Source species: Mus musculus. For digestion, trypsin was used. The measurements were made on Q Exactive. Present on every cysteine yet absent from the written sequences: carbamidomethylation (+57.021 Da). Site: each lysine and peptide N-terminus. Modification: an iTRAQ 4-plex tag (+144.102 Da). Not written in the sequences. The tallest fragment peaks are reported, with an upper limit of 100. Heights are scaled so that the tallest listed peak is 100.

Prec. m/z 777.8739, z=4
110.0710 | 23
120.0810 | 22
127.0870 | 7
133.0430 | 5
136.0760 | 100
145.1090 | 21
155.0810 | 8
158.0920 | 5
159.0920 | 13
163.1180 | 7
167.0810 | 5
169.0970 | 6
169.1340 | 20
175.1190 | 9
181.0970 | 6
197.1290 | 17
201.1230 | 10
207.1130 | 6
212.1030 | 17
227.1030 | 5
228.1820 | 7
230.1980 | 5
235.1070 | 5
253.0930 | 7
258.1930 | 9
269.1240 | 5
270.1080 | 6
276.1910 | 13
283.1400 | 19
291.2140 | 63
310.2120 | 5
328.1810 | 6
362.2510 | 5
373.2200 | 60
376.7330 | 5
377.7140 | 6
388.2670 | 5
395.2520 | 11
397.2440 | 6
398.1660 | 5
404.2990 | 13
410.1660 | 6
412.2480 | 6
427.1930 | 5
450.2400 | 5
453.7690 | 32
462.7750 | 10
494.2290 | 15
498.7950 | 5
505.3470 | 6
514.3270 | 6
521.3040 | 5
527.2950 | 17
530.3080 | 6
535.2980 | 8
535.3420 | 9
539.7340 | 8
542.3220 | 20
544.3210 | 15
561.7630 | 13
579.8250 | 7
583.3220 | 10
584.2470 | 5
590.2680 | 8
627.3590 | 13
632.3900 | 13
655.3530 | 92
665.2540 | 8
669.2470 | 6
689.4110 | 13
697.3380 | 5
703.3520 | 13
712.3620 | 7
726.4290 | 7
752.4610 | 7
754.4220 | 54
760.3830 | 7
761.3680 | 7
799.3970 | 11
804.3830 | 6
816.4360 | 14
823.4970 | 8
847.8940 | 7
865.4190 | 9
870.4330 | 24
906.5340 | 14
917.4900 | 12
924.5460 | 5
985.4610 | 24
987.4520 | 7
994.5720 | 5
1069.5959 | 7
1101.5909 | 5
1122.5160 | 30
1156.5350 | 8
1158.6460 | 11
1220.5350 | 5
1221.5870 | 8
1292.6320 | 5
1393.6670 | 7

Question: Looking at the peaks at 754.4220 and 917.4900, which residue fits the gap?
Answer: Observed 163.0680, residue mass 163.0633, matched to tyrosine (Y).

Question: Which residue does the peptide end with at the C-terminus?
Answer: Lysine, i.e. K.

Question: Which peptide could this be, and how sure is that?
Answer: LDPGQVYASGPNAWDTAVHDASEEYK
Estimated confidence: confident
Other contenders: n/a

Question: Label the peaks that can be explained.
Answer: 291.2140 = y1 | 583.3220 = y3 | 712.3620 = y4 | 799.3970 = y5 | 870.4330 = y6 | 985.4610 = y7 | 1122.5160 = y8 | 561.7630 = y8++ | 1221.5870 = y9 | 1292.6320 = y10 | 1393.6670 = y11 | 697.3380 = y11++ | 847.8940 = y13++ | 258.1930 = b1 | 373.2200 = b2 | 527.2950 = b4 | 655.3530 = b5 | 754.4220 = b6 | 917.4900 = b7 | 230.1980 = a1 | 627.3590 = a5 | 726.4290 = a6 | 127.0870 = internal-PG-CO | 155.0810 = internal-PG | 207.1130 = internal-YA-CO | 212.1030 = internal-PN | 235.1070 = internal-YA | 253.0930 = internal-HD | 269.1240 = internal-GPN | 270.1080 = internal-DPG | 283.1400 = internal-PGQ | 398.1660 = internal-DPGQ | 584.2470 = internal-PNAWD | 110.0710 = H immonium | 136.0760 = Y immonium | 159.0920 = W immonium | 145.1090 = tag ion

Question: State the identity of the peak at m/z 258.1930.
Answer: m/z 258.1930 represents b1, namely the first residue (L), charge 1+.

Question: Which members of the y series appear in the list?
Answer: y1, y3, y4, y5, y6, y7, y8, y9, y10, y11 and y13.

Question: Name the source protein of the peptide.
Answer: Transmembrane protein 222 (Tmem222, Q8BVA2), residues 108 to 133.